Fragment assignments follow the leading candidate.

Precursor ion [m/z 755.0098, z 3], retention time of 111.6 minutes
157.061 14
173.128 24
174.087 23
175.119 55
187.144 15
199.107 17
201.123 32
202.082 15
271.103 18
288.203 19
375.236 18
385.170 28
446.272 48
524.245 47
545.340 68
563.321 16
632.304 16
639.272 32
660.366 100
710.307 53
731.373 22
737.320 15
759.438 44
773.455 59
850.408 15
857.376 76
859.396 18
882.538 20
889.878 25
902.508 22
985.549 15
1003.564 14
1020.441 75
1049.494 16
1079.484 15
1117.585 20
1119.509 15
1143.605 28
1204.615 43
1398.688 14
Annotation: 660.366 -> y6+, 545.340 -> y5+, 773.455 -> y7+, 175.119 -> y1+, 446.272 -> y4+, 1204.615 -> y11+, 201.123 -> int(SL), 173.128 -> int(SL-CO), 174.087 -> int(SN-CO), 1117.585 -> y10+, 288.203 -> y2+, 375.236 -> y3+, 202.082 -> int(SN), 1398.688 -> y13+
Likeliest peptide: SC[+57.0215]IVC[+57.0215]NMGHSNTEIDVASLR
Probability: 0.95
Mods: carbamidomethylation on C2 and carbamidomethylation on C5
Error: -5.1 ppm
Bonds covered: 10 of 19
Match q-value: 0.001
Source protein: Putative adenosylhomocysteinase 3 (Ahcyl2, Q68FL4)
Position in protein: 474-493
Neutral mass: 2262.008 Da
Peptide ends: one end was not made by the enzyme

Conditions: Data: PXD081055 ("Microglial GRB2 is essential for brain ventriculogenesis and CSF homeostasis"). Organism(s): Mus musculus. Cleavage enzyme: trypsin. The fragmentation method was HCD, and the measurements were made on Q Exactive Plus.